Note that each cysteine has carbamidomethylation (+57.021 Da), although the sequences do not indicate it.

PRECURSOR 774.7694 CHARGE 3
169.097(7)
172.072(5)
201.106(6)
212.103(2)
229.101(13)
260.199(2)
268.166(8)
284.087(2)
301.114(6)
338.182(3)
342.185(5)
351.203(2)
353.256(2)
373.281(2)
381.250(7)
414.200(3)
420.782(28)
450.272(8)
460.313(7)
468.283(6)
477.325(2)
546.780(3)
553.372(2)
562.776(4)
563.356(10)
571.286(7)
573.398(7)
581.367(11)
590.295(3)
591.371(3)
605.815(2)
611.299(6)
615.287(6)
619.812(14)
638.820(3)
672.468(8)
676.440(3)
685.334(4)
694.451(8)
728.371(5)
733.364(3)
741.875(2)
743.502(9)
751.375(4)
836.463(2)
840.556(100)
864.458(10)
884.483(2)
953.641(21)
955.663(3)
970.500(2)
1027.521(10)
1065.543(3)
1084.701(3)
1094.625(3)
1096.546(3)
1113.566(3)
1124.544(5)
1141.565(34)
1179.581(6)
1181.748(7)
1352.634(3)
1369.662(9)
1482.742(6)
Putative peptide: GNELISHLYNPMLPAVLSLIK
Reliability: 99%
Mods: none; Error: +2.0 ppm; Share of listed intensity explained: 82%; Backbone bonds with an ion: 16 of 20; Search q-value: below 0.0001; Neutral mass: 2321.286 Da; Stretches of unproven order: G1-N2, I5-H7, I20-K21
What each peak is:
- y8+, 840.556
- b10+, 1141.565
- y8++, 420.782
- y9+, 953.641
- b11++, 619.812
- int PM, 229.101
- int PAVLSL, 581.367
- b8+, 864.458
- b9+, 1027.521
- y7+, 743.502
- b12+, 1369.662
- y6+, 672.468
- int PAV, 268.166
- y4+, 460.313
- y5+, 573.398
- b10++, 571.286
- int LPAV, 381.250
- int PA, 169.097
- b3+, 301.114
- int PM-CO, 201.106
- b11-NH3++, 611.299
- int PAVLS, 468.283
- b13+, 1482.742
- b10-NH3+, 1124.544
- b2+, 172.072
- int PML, 342.185
- b12++, 685.334
- b10-NH3++, 562.776
- b7+, 751.375
- b4+, 414.200
- b7-H2O+, 733.364
- a10+, 1113.566
- int ISH, 338.182
- y11++, 591.371
- b12-NH3+, 1352.634
- int NP, 212.103
- b13++, 741.875
- a8+, 836.463
- y9++, 477.325
- b3-NH3+, 284.087
- y2+, 260.199
- y3+, 373.281

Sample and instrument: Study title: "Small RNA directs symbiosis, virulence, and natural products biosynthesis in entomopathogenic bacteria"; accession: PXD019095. The analysed material came from Photorhabdus laumondii. Proteolysis: trypsin. Mass spectrometer: Q Exactive.